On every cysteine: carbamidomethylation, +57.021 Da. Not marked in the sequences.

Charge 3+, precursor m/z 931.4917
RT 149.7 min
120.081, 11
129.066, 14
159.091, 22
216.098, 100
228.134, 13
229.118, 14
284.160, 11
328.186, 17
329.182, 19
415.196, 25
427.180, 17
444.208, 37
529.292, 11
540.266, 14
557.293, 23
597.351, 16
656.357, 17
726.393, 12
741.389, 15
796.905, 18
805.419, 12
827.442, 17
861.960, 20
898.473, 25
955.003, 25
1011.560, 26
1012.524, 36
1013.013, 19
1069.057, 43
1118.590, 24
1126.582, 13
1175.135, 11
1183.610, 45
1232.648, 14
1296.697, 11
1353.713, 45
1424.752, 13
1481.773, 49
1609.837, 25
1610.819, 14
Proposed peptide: TNLDLVLDWLQGAGLGDIATEFFRK - 99%
Modifications: none; Calculated monoisotopic mass: 2791.4545 Da; Precursor error: -0.4 ppm; Share of listed intensity explained: 91%; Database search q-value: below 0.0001; Source protein: Ras-interacting protein 1 (Rasip1, Q3U0S6); Location: 805-829; Species: Mus musculus; Observed mass: 2791.453 Da; Order not fixed by the main ion series: T1-N2, F22-K25
Interpreted peaks: {"216.098": "b2", "1481.773": "y14", "1183.610": "y10", "1353.713": "y12", "1069.057": "y19++", "444.208": "b4", "1012.524": "y18++", "1011.560": "y8", "415.196": "int(LDW)", "898.473": "y7", "955.003": "y17++", "1118.590": "y20++", "557.293": "b5", "159.091": "imm. W", "861.960": "y16++", "329.182": "b3", "796.905": "y15-NH3++", "328.186": "int(DLV)", "656.357": "b6", "427.180": "b4-NH3", "827.442": "y6", "597.351": "y4", "741.389": "y14++", "1232.648": "y22++", "129.066": "int(GA)", "229.118": "int(LD)", "540.266": "b5-NH3", "228.134": "int(NL)", "1126.582": "y9", "1424.752": "y13", "805.419": "y15++", "726.393": "y5", "1175.135": "y21++", "120.081": "imm. F", "1296.697": "y11"}

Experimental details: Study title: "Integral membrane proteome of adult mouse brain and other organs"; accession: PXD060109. The sample under study is from Mus musculus. Experimental condition: genotype: wild type; material: lung; extract: integral membrane fraction (carbonate-extracted); time: adult. Digestion protease: trypsin.